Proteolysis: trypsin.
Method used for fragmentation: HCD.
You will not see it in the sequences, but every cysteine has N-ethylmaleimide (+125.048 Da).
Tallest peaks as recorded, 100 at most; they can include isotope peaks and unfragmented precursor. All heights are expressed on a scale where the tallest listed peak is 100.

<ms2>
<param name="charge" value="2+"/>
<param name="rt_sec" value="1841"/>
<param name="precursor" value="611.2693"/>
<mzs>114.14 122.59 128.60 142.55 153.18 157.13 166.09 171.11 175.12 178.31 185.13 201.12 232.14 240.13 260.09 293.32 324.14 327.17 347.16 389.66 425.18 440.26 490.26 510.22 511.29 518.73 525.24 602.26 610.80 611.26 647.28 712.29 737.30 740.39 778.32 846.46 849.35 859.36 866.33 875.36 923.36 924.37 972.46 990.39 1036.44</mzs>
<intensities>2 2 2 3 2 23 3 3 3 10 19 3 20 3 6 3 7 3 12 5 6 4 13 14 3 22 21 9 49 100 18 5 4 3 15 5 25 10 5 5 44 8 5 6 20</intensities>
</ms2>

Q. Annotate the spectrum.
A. y1 = 175.12, y2 = 232.14, y3 = 347.16, y4 = 510.22, y5 = 647.28, y5 2+ = 324.14, y6 = 778.32, y6 2+ = 389.66, y7 = 849.35, y7 2+ = 425.18, y9 2+ = 525.24, b3 = 260.09, b7 = 712.29, b8 = 875.36, b9 = 990.39, prec-H2O 2+ = 602.26, prec 2+ = 611.26, internal LA-CO = 157.13, internal LA = 185.13, internal SL = 201.12

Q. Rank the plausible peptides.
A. GDSLAMHYDGR
Estimated probability: 0.99
Alternatives: none

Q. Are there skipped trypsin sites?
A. No, none.

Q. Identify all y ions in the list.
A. y1, y2, y3, y4, y5, y6, y7 and y9.

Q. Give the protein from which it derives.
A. peptidylprolyl isomerase (Rt10032_c07g3150, A0A511KFI2, Rhodotorula toruloides), residues 64 to 74 (other genes whose proteins hold it: 1).